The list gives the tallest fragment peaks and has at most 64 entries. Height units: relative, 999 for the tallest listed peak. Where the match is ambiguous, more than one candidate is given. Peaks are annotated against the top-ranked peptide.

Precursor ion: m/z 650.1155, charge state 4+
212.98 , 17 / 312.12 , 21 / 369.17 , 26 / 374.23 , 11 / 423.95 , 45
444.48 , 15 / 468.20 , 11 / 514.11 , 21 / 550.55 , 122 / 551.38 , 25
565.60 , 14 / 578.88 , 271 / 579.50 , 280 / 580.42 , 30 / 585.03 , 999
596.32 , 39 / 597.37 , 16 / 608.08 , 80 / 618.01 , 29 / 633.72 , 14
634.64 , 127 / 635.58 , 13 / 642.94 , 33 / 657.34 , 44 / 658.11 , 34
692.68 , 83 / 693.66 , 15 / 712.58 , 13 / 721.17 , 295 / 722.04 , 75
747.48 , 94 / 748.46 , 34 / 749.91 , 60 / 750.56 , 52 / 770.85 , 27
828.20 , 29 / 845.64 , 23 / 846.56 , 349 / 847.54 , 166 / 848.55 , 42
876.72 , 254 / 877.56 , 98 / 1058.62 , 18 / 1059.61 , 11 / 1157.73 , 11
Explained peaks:
- 550.55: y6^2
- 642.94: y8^2
- 692.68: y9^2
- 721.17: y10^2
- 514.11: y11^3
- 828.20: y12^2
- 876.72: y13^2
- 585.03: y13^3
- 618.01: y14^3
- 747.48: b4
- 846.56: b5
- 608.08: b9^2
- 657.34: b10^2
- 749.91: b12^2
- 578.88: y7^2 or y13-H2O^3
- 748.46: b4 M+1
- 847.54: b5 M+1
Likeliest peptide: [TMTpro]-VDIDVPDVGVQGPDWHLK[TMTpro]
Match confidence: confident
Formula: C106[13C]14H187N25[15N]4O34
Theoretical neutral mass: 2596.4146 Da
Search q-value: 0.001
From protein: Neuroblast differentiation-associated protein AHNAK (AHNAK, Q09666)
Protein positions: 3004-3021
Protein's organism: Homo sapiens
Precursor neutral mass: 2596.433 Da
Termini: one end was not made by the enzyme

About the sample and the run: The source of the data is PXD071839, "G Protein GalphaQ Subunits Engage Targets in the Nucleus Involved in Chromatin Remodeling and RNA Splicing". Organism(s): Homo sapiens. Sample conditions: strain: HEK293A; material: cells; extract: streptavidin pulldown of biotinylated proteins; multiplexed conditions: Galphaq(Q209L)-TurboID, Galphaq(wild type)-TurboID, TurboID-CaaX control. Proteolysis was carried out with trypsin. Precursors were fragmented using CID; instrument: Orbitrap Fusion. Fragment masses are of low resolution, good to about 0.5 m/z.